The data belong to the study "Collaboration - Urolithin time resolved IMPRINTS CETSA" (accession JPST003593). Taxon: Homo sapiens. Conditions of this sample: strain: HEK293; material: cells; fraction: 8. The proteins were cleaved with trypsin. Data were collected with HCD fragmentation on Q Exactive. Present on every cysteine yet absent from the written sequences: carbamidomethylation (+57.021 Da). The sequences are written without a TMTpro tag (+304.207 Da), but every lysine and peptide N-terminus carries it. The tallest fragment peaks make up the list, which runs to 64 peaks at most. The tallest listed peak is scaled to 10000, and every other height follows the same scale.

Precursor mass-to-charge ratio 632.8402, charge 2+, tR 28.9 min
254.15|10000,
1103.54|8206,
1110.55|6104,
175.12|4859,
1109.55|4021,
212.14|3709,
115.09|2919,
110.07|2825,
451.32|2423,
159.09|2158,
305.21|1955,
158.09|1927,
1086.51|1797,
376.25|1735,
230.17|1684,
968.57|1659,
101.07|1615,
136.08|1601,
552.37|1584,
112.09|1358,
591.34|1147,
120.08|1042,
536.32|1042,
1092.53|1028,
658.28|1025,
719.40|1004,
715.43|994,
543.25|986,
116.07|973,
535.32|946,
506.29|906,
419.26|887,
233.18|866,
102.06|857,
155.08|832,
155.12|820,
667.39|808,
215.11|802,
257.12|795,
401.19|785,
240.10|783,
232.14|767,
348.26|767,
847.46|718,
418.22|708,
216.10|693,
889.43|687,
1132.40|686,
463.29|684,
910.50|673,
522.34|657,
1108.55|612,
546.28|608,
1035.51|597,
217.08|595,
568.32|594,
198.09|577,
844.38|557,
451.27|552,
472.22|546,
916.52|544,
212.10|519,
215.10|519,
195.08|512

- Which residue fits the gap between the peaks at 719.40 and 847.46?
  Spacing 128.06 -> glutamine (Q), residue mass 128.06.

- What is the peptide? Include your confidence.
  ASQQQWGR
Confidence: near certain
Other possibilities: none close

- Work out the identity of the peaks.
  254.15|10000 none,
1103.54|8206 none,
1110.55|6104 none,
175.12|4859 y(1),
1109.55|4021 none,
212.14|3709 none,
115.09|2919 none,
110.07|2825 none,
451.32|2423 none,
159.09|2158 imm W,
305.21|1955 cleaved tag,
158.09|1927 y(1)-NH3,
1086.51|1797 none,
376.25|1735 b(1),
230.17|1684 none,
968.57|1659 none,
101.07|1615 imm Q,
136.08|1601 none,
552.37|1584 none,
112.09|1358 imm R-NH3,
591.34|1147 b(3),
120.08|1042 none,
536.32|1042 none,
1092.53|1028 none,
658.28|1025 none,
719.40|1004 b(4),
715.43|994 none,
543.25|986 none,
116.07|973 none,
535.32|946 none,
506.29|906 none,
419.26|887 none,
233.18|866 none,
102.06|857 none,
155.08|832 none,
155.12|820 none,
667.39|808 none,
215.11|802 y(2)-NH3,
257.12|795 none,
401.19|785 y(3)-NH3,
240.10|783 none,
232.14|767 y(2),
348.26|767 a(1),
847.46|718 b(5),
418.22|708 y(3),
216.10|693 none,
889.43|687 y(7),
1132.40|686 none,
463.29|684 b(2),
910.50|673 none,
522.34|657 none,
1108.55|612 none,
546.28|608 y(4),
1035.51|597 none,
217.08|595 none,
568.32|594 none,
198.09|577 none,
844.38|557 none,
451.27|552 none,
472.22|546 none,
916.52|544 none,
212.10|519 none,
215.10|519 none,
195.08|512 none

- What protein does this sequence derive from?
  Serine/threonine-protein kinase 33 (STK33, Q9BYT3), residues 86 to 93.

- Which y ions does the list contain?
  y1, y2, y3, y4 and y7.

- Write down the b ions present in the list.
  b1, b2, b3, b4 and b5.